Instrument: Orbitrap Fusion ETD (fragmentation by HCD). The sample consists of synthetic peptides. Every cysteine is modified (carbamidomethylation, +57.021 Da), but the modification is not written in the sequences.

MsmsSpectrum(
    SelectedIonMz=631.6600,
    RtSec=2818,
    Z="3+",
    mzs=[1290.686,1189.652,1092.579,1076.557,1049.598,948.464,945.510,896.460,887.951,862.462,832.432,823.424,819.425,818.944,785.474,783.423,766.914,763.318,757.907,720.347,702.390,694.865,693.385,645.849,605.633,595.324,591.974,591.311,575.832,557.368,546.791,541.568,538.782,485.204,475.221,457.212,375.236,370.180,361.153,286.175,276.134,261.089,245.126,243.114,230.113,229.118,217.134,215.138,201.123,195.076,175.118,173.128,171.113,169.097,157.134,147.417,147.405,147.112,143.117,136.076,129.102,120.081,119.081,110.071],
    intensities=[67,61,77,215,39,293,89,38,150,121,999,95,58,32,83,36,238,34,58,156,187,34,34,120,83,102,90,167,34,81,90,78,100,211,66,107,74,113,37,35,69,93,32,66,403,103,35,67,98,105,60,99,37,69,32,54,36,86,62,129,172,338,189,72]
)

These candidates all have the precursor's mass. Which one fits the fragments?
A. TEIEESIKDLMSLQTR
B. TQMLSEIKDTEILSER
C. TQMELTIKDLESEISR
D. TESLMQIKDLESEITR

Choice C, TQMELTIKDLESEISR.

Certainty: 99%
Identified fragments: 173.128 = int. IS-CO; 175.118 = y1; 201.123 = int. IS; 215.138 = int. LT; 229.118 = int. DL; 230.113 = b2; 245.126 = y2-NH3; 261.089 = int. ME; 361.153 = b3; 375.236 = y3; 475.221 = int. MELT; 538.782 = y9 2+; 591.311 = y5; 595.324 = y10 2+; 645.849 = y11 2+; 693.385 = y12-H2O 2+; 702.390 = y12 2+; 720.347 = y6; 757.907 = y13-H2O 2+; 766.914 = y13 2+; 823.424 = y14-H2O 2+; 832.432 = y14 2+; 887.951 = y15-NH3 2+; 896.460 = y15 2+; 945.510 = b8; 948.464 = y8; 1076.557 = y9; 1189.652 = y10; 1290.686 = y11